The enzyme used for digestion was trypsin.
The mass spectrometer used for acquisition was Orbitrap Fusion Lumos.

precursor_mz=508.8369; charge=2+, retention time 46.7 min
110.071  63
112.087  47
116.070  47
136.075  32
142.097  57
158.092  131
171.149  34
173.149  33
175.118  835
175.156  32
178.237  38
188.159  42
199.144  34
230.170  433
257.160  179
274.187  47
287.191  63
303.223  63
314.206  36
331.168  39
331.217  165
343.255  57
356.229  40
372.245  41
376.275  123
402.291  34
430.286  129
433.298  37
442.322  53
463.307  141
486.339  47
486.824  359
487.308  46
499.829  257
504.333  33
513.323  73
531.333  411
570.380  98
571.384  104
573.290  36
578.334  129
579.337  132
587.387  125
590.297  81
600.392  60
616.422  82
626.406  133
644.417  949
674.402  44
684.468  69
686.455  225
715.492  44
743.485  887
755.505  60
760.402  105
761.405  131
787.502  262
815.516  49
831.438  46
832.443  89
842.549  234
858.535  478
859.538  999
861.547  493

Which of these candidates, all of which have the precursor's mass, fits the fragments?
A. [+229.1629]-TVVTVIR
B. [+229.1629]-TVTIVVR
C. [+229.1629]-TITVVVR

The answer is [+229.1629]-TVTIVVR, option B. Matched b and y ions by option: 6 for A, 11 for B and 8 for C.

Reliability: secure
Peak labels: Imm-R-NH3 (112.087), y1-NH3 (158.092), int VV-CO (171.149), y1 (175.118), int VV (199.144), whole tag (230.170), y2-NH3 (257.160), y2 (274.187), a1 (303.223), int VTI (314.206), b1 (331.217), y3-NH3 (356.229), a2 (402.291), b2 (430.286), y4 (486.339), prec-H2O++ (499.829), b3-H2O (513.323), b3 (531.333), y5 (587.387), a4 (616.422), b4-H2O (626.406), b4 (644.417), y6 (686.455), a5 (715.492), b5 (743.485), b6 (842.549)